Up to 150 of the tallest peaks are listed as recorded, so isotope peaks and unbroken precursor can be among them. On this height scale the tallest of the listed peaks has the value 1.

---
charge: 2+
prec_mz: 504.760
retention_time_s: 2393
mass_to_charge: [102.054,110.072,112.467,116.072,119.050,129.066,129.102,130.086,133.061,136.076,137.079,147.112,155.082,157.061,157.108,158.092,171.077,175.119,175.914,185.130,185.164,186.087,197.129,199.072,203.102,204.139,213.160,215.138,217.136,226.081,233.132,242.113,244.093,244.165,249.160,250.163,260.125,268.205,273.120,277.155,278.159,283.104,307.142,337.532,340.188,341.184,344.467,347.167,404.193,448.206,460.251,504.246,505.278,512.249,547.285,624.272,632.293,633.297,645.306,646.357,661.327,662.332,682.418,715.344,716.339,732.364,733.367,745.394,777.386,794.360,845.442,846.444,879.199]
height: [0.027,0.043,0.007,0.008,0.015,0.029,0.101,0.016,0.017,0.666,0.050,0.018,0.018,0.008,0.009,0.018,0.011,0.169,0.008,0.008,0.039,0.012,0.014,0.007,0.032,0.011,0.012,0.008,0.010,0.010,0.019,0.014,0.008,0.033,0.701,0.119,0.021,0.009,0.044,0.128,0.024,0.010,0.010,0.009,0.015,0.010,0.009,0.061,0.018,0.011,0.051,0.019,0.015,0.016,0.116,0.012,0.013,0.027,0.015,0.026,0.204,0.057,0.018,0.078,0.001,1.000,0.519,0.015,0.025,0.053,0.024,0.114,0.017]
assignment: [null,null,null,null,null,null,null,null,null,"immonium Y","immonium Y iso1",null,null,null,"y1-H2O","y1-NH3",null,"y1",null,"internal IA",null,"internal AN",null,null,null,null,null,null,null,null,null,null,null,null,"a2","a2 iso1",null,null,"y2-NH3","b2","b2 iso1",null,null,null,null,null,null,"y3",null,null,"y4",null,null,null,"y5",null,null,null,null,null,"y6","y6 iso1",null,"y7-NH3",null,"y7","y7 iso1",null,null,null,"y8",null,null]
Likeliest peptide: YIANSLGDR, 99%
Calculated mass: 1007.5036 Da | Explained intensity: 79% | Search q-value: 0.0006 | From protein: Male fertility factor kl3 (kl-3, A8Y5B7) | Location: 3977-3985 | Protein's organism: Drosophila melanogaster | Measured neutral mass: 1007.505 Da | Stretches of unproven order: G7-D8

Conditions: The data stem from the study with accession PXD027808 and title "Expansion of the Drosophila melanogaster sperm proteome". The sample was sourced from Drosophila melanogaster. The protease here was trypsin. For these measurements the instrument was Q Exactive.